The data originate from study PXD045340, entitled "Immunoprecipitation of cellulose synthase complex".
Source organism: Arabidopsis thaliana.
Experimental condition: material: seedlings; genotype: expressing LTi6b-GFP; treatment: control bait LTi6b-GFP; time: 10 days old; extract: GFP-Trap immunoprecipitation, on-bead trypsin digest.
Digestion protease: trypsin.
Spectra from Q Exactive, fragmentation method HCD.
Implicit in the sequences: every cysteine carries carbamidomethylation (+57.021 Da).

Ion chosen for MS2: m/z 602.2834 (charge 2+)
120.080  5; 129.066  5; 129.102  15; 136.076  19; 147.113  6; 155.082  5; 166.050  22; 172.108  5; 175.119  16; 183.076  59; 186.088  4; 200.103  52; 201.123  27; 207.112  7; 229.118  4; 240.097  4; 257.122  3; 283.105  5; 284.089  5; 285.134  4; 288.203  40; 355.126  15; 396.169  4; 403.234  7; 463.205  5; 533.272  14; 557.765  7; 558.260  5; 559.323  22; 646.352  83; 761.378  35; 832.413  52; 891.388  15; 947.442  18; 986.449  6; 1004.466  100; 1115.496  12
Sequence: AQGDADSGVDRL [99%]
Monoisotopic mass: 1202.5527 Da
Precursor mass error: -0.4 ppm
Matched intensity: 74%
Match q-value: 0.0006
Peptide ends: one end was not made by the enzyme
Order not shown by the fragments: A1-Q2, G8-V9, R11-L12
Labelled peaks:
288.203	y2
403.234	y3
559.323	y5
646.352	y6
761.378	y7
832.413	y8
947.442	y9
1004.466	y10
200.103	b2
257.122	b3
986.449	y10-H2O
1115.496	y11-NH3
557.765	y11-H2O^2+
183.076	b2-NH3
240.097	b3-NH3
355.126	b4-NH3
172.108	a2
186.088	int. QG